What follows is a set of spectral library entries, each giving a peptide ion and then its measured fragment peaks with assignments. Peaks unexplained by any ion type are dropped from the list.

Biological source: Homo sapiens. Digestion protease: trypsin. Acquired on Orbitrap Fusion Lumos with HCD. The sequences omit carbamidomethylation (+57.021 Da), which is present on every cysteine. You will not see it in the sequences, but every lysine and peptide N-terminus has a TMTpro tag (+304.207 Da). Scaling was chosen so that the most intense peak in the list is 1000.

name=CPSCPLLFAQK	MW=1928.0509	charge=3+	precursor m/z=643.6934
(120.081, 463)(imm F) (183.149, 442)(int. PL-CO) (211.144, 112)(int. PL) (281.679, 56)(y2-NH3²⁺) (305.214, 113)(whole tag)
(324.228, 72)(int. PLL) (371.174, 56)(int. CPL) (437.250, 49)(a1) (451.320, 757)(y1) (465.245, 657)(b1)
(561.368, 43)(y2-H2O) (562.352, 188)(y2-NH3) (579.378, 427)(y2) (631.319, 181)(b3-H2O) (649.330, 196)(b3)
(650.415, 452)(y3) (780.455, 37)(y4-NH3) (781.365, 136)(a4) (791.349, 101)(b4-H2O) (797.483, 396)(y4)
(809.360, 1000)(b4) (910.567, 125)(y5) (991.501, 71)(a6) (1019.496, 289)(b6) (1132.578, 67)(b7)
$$$$
How sure: high, 99%